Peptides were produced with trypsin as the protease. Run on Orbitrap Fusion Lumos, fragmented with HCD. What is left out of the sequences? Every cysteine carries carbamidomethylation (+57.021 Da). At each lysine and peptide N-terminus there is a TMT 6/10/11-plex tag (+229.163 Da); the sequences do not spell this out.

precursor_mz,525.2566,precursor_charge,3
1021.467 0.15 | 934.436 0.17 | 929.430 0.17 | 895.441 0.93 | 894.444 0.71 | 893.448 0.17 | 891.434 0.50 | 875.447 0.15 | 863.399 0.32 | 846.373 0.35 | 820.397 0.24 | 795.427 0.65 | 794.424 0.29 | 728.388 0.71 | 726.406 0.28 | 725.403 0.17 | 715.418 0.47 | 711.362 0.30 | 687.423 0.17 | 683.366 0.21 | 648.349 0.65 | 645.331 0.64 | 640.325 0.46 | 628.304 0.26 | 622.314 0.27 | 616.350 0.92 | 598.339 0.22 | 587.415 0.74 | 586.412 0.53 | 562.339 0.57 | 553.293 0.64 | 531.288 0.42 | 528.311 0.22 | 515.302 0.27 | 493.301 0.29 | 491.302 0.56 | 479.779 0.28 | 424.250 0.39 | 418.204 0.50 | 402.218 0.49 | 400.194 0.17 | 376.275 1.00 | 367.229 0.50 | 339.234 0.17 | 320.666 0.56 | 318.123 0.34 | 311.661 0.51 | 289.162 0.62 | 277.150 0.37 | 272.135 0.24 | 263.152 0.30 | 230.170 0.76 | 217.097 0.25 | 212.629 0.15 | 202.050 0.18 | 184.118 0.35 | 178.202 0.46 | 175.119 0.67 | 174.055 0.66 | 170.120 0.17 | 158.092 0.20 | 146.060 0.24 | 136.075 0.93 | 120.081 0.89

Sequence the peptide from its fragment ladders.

The 3+ precursor ion, m/z 525.2566, has neutral mass 1572.748 Da.

Reading from the C-terminal end, the y series starts at water plus a proton (19.018):
y1 175.119: +156.101 = R
y2 289.162: +114.043 = N
y3 418.204: +129.042 = E
y4 531.288: +113.084 = L/I
y5 645.331: +114.043 = N
y ion 863.399: +218.068 = a gap that could be A + M(+15.99), or M + S
y ion 934.436: +71.037 = A
y ion 1021.467: +87.031 = S
Last y -> MH+ (whole peptide): 552.29 = a gap that could be H + W, after taking off the terminal +229.16

Start at 1.007 (a proton) and follow the b series from the N-terminus:
b1 367.229: +366.222 = H with the terminal +229.16
b2 424.250: +57.021 = G
b3 553.293: +129.043 = E
b4 640.325: +87.032 = S
b5 711.362: +71.037 = A
b ion 929.430: +218.068 = a gap that could be A + M(+15.99), or M + S

Reading, N- to C-terminus: HGESA(218.068 Da)NLENR (unresolved stretches are given as masses). Any L could be I.

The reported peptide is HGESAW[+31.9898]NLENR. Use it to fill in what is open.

W[+31.9898] weighs 218.069, for the gap of 218.068.
The peptide's calculated mass is 1572.748 Da.

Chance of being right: 0.90
Identified fragments: 158.092 y1-17; 175.119 y1; 184.118 b1(2+); 212.629 b2(2+); 230.170 intact tag; 272.135 y2-17; 277.150 b3(2+); 289.162 y2; 311.661 b4-18(2+); 320.666 b4(2+); 339.234 a1; 367.229 b1; 400.194 y3-18; 418.204 y3; 424.250 b2; 531.288 y4; 553.293 b3; 622.314 b4-18; 628.304 y5-17; 640.325 b4; 645.331 y5; 683.366 a5; 711.362 b5; 846.373 y6-17; 863.399 y6; 929.430 b6; 934.436 y7; 1021.467 y8